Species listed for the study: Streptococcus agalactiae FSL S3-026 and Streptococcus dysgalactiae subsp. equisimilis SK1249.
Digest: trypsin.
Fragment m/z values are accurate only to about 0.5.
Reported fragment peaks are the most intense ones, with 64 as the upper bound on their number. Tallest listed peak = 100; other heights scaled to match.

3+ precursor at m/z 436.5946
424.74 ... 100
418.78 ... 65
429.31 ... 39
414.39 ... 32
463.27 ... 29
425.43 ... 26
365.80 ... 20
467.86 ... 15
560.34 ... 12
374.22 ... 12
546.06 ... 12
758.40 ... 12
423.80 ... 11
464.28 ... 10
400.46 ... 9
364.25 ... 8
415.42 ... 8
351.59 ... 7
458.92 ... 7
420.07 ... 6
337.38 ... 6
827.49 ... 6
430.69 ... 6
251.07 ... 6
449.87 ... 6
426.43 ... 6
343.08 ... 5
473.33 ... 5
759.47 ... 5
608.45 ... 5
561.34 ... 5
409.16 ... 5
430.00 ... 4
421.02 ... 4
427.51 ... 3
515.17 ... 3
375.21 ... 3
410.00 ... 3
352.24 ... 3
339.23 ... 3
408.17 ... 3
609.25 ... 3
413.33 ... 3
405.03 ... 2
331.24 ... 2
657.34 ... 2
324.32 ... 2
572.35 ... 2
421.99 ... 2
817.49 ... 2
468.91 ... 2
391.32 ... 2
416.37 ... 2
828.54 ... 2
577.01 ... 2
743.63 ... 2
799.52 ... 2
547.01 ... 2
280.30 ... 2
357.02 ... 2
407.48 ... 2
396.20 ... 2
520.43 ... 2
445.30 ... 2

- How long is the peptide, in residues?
  12 residues long.

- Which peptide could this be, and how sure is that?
  HLIVPTSSVINK
P(correct): 0.99

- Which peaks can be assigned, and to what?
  {"y3": 374.22, "y4": 473.33, "y6++": 324.32, "b2": 251.07, "b3": 364.25, "b4": 463.27, "b6++": 331.24, "b9++": 467.86, "y8-H2O++": 414.39, "b7-H2O++ or y7-H2O++": 365.80, "y5 or b5": 560.34, "y3 M+1": 375.21, "b4 M+1": 464.28}

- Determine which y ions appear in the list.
  y3, y4 and y6.

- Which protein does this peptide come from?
  Periplasmic component of efflux system (macA, A0AB38VKX5, Streptococcus agalactiae), residues 329 to 340 (not unique: other genes encoding it, 1).